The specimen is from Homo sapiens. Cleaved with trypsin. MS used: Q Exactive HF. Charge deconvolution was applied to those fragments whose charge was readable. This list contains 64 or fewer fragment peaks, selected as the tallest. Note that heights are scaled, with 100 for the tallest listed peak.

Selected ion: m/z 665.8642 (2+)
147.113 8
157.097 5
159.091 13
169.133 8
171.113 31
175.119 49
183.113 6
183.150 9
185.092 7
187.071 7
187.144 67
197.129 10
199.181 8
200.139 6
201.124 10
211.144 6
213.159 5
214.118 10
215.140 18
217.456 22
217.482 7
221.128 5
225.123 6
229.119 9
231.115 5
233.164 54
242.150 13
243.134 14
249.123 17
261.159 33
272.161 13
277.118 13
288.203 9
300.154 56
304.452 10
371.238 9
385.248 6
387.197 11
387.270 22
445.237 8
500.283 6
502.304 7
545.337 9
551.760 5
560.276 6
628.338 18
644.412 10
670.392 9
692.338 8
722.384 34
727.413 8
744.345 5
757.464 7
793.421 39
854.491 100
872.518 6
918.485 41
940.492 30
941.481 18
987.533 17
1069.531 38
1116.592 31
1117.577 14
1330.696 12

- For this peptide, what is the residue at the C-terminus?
  It is arginine (R).

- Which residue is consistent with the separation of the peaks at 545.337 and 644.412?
  Gap of 99.075 observed, consistent with residue mass 99.068 for valine (V).

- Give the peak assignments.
  * 175.119 = y1+
* 187.144 = a2+
* 197.129 = b2-H2O+
* 215.140 = b2+
* 272.161 = int SAL
* 387.270 = y3+
* 545.337 = y5+
* 644.412 = y6+
* 872.518 = y8+
* 987.533 = y9+
* 1116.592 = y10+

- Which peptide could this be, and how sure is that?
  TIEDDLVSALVR
Probability correct: 0.99
Other candidates: nothing close

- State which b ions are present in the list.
  b2.